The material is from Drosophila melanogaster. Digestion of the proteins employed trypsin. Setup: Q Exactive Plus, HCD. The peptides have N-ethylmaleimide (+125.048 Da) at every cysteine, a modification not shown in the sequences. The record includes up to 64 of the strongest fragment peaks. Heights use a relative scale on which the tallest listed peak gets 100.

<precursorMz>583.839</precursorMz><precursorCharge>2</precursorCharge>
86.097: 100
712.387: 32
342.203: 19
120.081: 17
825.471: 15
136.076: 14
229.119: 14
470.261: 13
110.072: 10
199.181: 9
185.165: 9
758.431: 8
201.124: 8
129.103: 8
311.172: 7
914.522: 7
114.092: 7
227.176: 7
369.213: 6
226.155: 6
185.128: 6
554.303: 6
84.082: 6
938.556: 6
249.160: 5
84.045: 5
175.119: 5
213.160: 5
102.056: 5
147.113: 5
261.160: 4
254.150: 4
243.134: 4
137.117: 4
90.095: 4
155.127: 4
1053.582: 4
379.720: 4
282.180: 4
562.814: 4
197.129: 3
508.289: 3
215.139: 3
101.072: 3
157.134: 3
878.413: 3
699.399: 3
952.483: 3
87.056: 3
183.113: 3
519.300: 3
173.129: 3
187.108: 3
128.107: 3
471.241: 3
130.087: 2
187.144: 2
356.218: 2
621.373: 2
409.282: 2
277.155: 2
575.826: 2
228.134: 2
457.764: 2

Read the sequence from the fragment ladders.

The precursor m/z of 583.839 at charge 2+ translates to a neutral mass of 1165.663 Da.

The y series goes from the C-terminus, and its starting value is water plus a proton (19.018):
y1 185.128: +166.110 = R(+10.01)
y2 282.180: +97.052 = P
y3 369.213: +87.033 = S
y4 470.261: +101.048 = T
y6 712.387: +242.126 = a gap, perhaps E + L/I, or K + N
y7 825.471: +113.084 = L/I
y8 938.556: +113.085 = L/I
y9 1053.582: +115.026 = D
Last y ion to MH+: 113.09 = L/I

Series: b; read from: N-terminus; start: a proton (1.007):
b2 229.119: +228.112 = a gap, perhaps D + L/I, or E + V, or M + P
b3 342.203: +113.084 = L/I

Combined: LDLL(242.126 Da)TSPR[+10.0083]. These steps give only the mass of each gap. L = Leu or Ile.

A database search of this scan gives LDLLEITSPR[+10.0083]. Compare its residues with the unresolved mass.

Gap 242.126 -> EI (242.127)
Whole peptide: calculated 1165.658 Da, measured 1165.663.

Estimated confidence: secure
Fragment matches: Imm-L/I at 86.097; y_6 at 712.387; b_3 at 342.203; y_7 at 825.471; b_2 at 229.119; y_4 at 470.261; internal LL-28 at 199.181; a_2 at 201.124; internal LL at 227.176; y_3 at 369.213; y_1 at 185.128; y_8 at 938.556; Imm-E-18 at 84.045; Imm-E at 102.056; internal LE at 243.134; y_9 at 1053.582; y_2 at 282.180; internal IT-18 at 197.129; internal IT at 215.139; internal IT-28 at 187.144; internal LLE at 356.218